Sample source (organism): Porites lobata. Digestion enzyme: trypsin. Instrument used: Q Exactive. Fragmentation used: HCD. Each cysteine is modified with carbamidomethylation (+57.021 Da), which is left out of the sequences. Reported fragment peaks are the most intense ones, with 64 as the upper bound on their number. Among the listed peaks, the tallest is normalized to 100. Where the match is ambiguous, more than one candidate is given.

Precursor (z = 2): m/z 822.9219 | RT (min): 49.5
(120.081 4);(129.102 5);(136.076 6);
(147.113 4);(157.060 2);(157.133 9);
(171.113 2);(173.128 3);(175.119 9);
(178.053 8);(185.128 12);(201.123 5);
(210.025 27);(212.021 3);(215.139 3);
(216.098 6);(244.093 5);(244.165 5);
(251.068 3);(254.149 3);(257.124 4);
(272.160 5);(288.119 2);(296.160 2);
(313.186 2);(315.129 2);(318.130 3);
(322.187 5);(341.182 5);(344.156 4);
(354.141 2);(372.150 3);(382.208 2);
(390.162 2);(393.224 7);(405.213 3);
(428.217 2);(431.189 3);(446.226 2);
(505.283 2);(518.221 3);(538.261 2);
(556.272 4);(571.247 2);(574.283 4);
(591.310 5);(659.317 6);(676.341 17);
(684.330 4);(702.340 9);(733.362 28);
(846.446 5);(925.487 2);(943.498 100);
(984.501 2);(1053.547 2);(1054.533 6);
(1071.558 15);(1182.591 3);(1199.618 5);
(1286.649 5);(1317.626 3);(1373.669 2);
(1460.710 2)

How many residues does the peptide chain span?
16 residues in total.

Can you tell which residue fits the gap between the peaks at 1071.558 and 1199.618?
The difference is 128.060, which corresponds to glutamine (Q), residue mass 128.059.

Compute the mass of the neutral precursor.
The expression (m/z − 1.00728) × 2 evaluates to 1643.829 Da.

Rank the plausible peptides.
ALSSSQQPLGPGEAFR (0.99)

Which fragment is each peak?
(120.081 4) [imm. F];(129.102 5) [unknown];(136.076 6) [unknown];
(147.113 4) [unknown];(157.060 2) [unknown];(157.133 9) [a2];
(171.113 2) [int(LG)];(173.128 3) [int(LS-CO)];(175.119 9) [y1];
(178.053 8) [unknown];(185.128 12) [b2];(201.123 5) [int(LS)];
(210.025 27) [unknown];(212.021 3) [unknown];(215.139 3) [unknown];
(216.098 6) [int(SQ)];(244.093 5) [unknown];(244.165 5) [a3];
(251.068 3) [unknown];(254.149 3) [b3-H2O];(257.124 4) [int(QQ)];
(272.160 5) [b3];(288.119 2) [unknown];(296.160 2) [unknown];
(313.186 2) [unknown];(315.129 2) [unknown];(318.130 3) [unknown];
(322.187 5) [y2];(341.182 5) [b4-H2O];(344.156 4) [int(SQQ)];
(354.141 2) [unknown];(372.150 3) [unknown];(382.208 2) [unknown];
(390.162 2) [int(SSSQ)];(393.224 7) [y3];(405.213 3) [unknown];
(428.217 2) [b5-H2O];(431.189 3) [int(SSQQ)];(446.226 2) [b5];
(505.283 2) [unknown];(518.221 3) [unknown];(538.261 2) [unknown];
(556.272 4) [b6-H2O];(571.247 2) [unknown];(574.283 4) [b6];
(591.310 5) [y11-H2O++];(659.317 6) [y6-NH3];(676.341 17) [y6];
(684.330 4) [b7-H2O];(702.340 9) [b7];(733.362 28) [y7];
(846.446 5) [y8];(925.487 2) [y9-H2O];(943.498 100) [y9];
(984.501 2) [unknown];(1053.547 2) [y10-H2O];(1054.533 6) [y10-NH3];
(1071.558 15) [y10];(1182.591 3) [y11-NH3];(1199.618 5) [y11];
(1286.649 5) [y12];(1317.626 3) [unknown];(1373.669 2) [y13];
(1460.710 2) [y14]

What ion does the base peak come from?
The identity of the m/z 943.498 peak is y9: the last 9 residues (PLGPGEAFR), charge 1+.